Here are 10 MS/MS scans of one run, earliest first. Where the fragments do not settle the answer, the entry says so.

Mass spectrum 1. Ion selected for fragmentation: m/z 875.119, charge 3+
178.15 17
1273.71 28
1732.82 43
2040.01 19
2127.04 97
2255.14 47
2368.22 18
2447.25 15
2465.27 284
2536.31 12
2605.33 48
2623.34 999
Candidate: SAPLKSSGQHQNDKGKNVRQRNSS, probability 0.90
Matched intensity: 93%
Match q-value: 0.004
Taxon: Homo sapiens
Residues whose order the peaks leave open: S7-D13, K14-S24
Identified fragments: 1273.71 = y11; 2040.01 = y18; 2127.04 = y19; 2255.14 = y20; 2368.22 = y21; 2465.27 = y22; 2536.31 = y23; 2447.25 = y22-H2O; 2623.34 = parent

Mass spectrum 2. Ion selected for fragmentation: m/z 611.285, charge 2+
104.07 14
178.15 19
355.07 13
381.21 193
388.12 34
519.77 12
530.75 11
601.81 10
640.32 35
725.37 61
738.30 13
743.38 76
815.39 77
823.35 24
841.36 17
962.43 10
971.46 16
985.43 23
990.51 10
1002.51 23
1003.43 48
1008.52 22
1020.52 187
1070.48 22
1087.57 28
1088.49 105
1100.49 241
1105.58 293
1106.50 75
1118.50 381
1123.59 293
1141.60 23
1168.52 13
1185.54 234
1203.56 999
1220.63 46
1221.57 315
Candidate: no confident match

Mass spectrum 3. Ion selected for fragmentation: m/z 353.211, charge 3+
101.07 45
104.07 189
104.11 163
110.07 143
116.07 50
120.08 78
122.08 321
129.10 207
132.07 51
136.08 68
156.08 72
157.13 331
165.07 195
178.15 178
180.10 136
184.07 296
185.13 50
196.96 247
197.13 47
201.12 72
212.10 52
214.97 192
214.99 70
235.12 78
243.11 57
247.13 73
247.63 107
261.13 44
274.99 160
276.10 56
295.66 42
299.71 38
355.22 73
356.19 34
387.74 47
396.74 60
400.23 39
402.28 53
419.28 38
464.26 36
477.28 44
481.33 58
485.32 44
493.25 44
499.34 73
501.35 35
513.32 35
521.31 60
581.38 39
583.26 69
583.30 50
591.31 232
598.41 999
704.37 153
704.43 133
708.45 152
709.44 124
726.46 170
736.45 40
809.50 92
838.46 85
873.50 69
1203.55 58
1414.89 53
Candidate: ALM(+15.99)QPVRKV, probability 0.98
Matched intensity: 30%
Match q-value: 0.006
Taxon: Homo sapiens
Residues whose order the peaks leave open: A1-L2, R7-V9
Identified fragments: 402.28 = y3; 501.35 = y4; 598.41 = y5; 299.71 = y5++; 726.46 = y6; 873.50 = y7; 185.13 = b2; 581.38 = y5-NH3; 709.44 = y6-NH3; 355.22 = y6-NH3++; 809.50 = y7-CH4SO; 157.13 = a2; 481.33 = internal-PVRK; 101.07 = imm Q

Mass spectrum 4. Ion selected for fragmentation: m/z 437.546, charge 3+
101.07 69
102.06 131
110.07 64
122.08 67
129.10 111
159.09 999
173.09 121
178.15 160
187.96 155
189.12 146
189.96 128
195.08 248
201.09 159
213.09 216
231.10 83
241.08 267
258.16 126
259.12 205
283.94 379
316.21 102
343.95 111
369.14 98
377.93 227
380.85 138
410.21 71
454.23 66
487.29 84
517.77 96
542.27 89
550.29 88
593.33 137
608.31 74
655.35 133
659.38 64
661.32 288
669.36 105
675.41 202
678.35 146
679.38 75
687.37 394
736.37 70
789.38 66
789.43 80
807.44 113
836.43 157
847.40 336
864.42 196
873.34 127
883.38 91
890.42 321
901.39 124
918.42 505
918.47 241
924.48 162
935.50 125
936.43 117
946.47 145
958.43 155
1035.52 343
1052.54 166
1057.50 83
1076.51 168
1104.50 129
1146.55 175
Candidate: EEQQQRHWVA, probability 0.90
Matched intensity: 32%
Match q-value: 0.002
Taxon: Homo sapiens
Residues whose order the peaks leave open: Q4-H7, V9-A10
Identified fragments: 189.12 = y2; 924.48 = y7; 1052.54 = y8; 936.43 = b7; 454.23 = y7-NH3++; 1035.52 = y8-NH3; 241.08 = b2-H2O; 369.14 = b3-H2O; 918.42 = b7-H2O; 1104.50 = b8-H2O; 102.06 = a1; 231.10 = a2; 550.29 = internal-QQRH; 608.31 = internal-QRHW; 101.07 = imm Q; 110.07 = imm H; 159.09 = imm W

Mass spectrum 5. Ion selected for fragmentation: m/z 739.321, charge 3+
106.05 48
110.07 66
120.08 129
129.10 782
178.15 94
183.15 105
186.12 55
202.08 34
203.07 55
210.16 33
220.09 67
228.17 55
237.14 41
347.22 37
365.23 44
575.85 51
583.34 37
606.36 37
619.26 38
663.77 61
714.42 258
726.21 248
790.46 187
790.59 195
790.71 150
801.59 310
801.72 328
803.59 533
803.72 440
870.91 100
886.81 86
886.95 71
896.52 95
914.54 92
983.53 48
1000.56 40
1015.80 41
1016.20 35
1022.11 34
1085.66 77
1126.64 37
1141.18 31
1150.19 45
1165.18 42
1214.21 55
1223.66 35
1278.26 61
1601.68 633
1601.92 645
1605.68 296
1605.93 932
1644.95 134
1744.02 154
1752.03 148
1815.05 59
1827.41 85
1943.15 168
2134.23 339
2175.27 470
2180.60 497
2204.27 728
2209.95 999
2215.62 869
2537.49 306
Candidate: unidentified

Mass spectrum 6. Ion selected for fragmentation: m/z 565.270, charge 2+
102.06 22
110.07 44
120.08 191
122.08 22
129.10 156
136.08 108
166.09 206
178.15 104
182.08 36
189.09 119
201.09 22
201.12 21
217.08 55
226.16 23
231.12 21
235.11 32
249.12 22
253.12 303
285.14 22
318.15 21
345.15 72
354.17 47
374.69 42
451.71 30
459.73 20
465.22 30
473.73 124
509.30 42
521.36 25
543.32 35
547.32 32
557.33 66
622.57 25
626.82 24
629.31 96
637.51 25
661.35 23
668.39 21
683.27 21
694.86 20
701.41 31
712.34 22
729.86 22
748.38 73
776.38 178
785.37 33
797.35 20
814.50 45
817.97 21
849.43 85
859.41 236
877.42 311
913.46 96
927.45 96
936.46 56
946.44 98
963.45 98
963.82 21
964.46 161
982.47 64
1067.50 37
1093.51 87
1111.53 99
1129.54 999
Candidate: SEKHFFTSF, probability 0.95
Matched intensity: 67%
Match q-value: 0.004
Residues whose order the peaks leave open: S1-E2, H4-F5
Identified fragments: 166.09 = y1; 253.12 = y2; 354.17 = y3; 785.37 = y6; 913.46 = y7; 217.08 = b2; 629.31 = b5; 776.38 = b6; 877.42 = b7; 964.46 = b8; 235.11 = y2-H2O; 859.41 = b7-H2O; 946.44 = b8-H2O; 473.73 = b8-H2O++; 189.09 = a2; 748.38 = a6; 849.43 = a7; 936.46 = a8; 1129.54 = parent; 249.12 = internal-FT; 285.14 = internal-HF; 102.06 = imm E; 110.07 = imm H; 120.08 = imm F

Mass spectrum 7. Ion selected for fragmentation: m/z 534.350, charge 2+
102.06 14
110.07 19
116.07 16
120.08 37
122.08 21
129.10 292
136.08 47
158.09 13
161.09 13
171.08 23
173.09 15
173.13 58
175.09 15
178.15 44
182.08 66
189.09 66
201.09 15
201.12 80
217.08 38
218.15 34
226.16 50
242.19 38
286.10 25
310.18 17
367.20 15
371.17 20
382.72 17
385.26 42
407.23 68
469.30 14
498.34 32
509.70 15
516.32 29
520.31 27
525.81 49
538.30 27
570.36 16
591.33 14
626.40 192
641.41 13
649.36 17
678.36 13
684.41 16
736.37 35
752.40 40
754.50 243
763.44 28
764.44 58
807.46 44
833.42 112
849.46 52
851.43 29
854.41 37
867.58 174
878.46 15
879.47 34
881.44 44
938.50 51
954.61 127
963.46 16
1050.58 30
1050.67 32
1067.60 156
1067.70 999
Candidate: SLIKQIPRI, probability 0.95
Matched intensity: 45%
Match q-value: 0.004
Taxon: Homo sapiens
Residues whose order the peaks leave open: S1-L2, P7-I9
Identified fragments: 385.26 = y3; 498.34 = y4; 626.40 = y5; 754.50 = y6; 867.58 = y7; 201.12 = b2; 570.36 = b5; 173.13 = a2; 1067.70 = parent

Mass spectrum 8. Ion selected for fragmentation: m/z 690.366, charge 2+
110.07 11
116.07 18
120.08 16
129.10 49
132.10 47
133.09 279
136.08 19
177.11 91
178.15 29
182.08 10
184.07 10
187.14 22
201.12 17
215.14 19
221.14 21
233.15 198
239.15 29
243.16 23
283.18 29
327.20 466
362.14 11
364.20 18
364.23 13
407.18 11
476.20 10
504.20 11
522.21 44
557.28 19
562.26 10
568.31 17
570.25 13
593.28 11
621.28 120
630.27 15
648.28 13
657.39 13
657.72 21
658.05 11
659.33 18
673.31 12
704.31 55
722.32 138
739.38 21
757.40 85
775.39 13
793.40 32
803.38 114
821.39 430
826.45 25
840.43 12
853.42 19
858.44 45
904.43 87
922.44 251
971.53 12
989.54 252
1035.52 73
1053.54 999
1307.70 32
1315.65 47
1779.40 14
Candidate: unassigned

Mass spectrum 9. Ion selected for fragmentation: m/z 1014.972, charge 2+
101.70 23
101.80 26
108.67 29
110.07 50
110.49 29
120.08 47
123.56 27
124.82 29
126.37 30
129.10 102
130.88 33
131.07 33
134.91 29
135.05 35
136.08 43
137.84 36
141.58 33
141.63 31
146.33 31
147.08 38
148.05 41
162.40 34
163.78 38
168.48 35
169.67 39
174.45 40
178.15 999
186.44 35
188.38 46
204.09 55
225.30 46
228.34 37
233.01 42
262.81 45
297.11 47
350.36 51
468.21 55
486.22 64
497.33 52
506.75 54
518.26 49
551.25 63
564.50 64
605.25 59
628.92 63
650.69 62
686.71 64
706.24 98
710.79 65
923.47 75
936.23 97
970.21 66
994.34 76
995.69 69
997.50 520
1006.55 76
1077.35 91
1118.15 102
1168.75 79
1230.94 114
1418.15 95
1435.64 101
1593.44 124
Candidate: none found

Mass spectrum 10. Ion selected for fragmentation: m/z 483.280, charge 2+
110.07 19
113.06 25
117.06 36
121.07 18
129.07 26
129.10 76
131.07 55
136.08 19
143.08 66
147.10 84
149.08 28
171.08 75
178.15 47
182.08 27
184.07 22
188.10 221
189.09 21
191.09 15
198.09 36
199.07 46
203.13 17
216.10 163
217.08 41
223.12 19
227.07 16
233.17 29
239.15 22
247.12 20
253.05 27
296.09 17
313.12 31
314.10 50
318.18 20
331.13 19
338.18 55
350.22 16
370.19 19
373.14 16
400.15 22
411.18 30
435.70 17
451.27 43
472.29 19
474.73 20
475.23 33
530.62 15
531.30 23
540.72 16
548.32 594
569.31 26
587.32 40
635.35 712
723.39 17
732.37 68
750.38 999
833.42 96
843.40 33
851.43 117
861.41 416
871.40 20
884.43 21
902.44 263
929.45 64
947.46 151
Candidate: unknown
Some peaks fit a peptide that may have been co-isolated: NTDSPLRY [z=2] - 182.08 = y1; 216.10 = b2; 331.13 = b3; 338.18 = y2; 451.27 = y3; 548.32 = y4; 635.35 = y5; 750.38 = y6; 851.43 = y7

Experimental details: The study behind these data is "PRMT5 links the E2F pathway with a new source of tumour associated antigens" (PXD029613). Species sampled: Homo sapiens. Conditions of this sample: strain: HCT116; material: colon cancer cells. Digestion protocol: none (no protease). Instrument for these spectra: Orbitrap Fusion Lumos.